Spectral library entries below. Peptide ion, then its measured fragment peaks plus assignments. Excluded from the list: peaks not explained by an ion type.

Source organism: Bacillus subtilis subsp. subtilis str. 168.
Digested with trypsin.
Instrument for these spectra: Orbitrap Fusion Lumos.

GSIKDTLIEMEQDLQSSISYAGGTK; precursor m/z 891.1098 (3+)
362.20	337	y4
433.24	226	y5
479.27	223	b9^2
596.30	344	y6
683.34	678	y7
715.40	372	b7
730.85	291	b13^2
796.42	325	y8
828.48	366	b8
851.42	220	b15^2
851.92	269	b15^2 iso1
883.45	332	y9
957.52	499	b9
970.48	999	y10
1081.52	228	y11-NH3
1098.54	594	y11
1326.65	249	y13
1460.68	149	b13
Confidence in the match: 99%

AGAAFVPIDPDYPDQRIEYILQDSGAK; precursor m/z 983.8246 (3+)
200.10	45	b3
219.11	15	internal AF
243.14	22	a4
271.14	91	b4
277.15	14	internal YI
290.15	16	internal AAF
326.17	29	internal PID
347.17	22	internal GAAF
362.20	57	y4
390.21	85	a5
418.21	154	b5
477.23	24	y5
489.28	130	a6
517.28	299	b6
605.29	20	y6
701.31	22	internal PIDPDY
718.37	28	y7
760.90	16	y13^2
761.41	23	y13^2 iso1
866.95	28	y15^2
948.48	142	y16^2
1054.52	196	b11
1112.03	35	y19^2
1164.59	17	b21-NH3^2
1168.58	22	y20^2
1208.60	30	y21-NH3^2
1217.10	584	y21^2
1217.60	999	y21^2 iso1
1266.64	59	y22^2
1267.14	155	y22^2 iso1
1340.17	32	y23^2
1520.81	25	y13
Confidence in the match: 99%

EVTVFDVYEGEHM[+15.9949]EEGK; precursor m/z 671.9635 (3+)
120.08	67	imm F
129.10	56	y1-H2O
136.08	43	imm Y
201.12	414	a2
204.13	62	y2
211.11	67	b2-H2O
229.12	140	b2
263.10	51	internal FD
312.16	198	b3-H2O
330.17	49	b3
362.17	65	internal VFD
411.22	236	b4-H2O
463.22	24	internal TVFD
466.69	26	y8^2
558.29	48	b5-H2O
580.75	28	y10-CH4SO^2
595.93	56	y15^3
609.26	26	y5
612.75	155	y10^2
662.28	116	y11^2
665.96	96	prec-H2O^3
687.79	26	y12-CH4SO^2
688.30	33	y12-CH4SO^2 iso1
719.79	346	y12^2
746.31	39	y6
761.33	64	y13-CH4SO^2
784.32	31	y13-H2O^2
793.33	999	y13^2
842.86	162	y14^2
861.39	28	y15-CH4SO^2
868.38	27	y8-CH4SO
893.38	401	y15^2
932.38	71	y8
1061.42	50	y9
1224.48	67	y10
Confidence in the match: 99%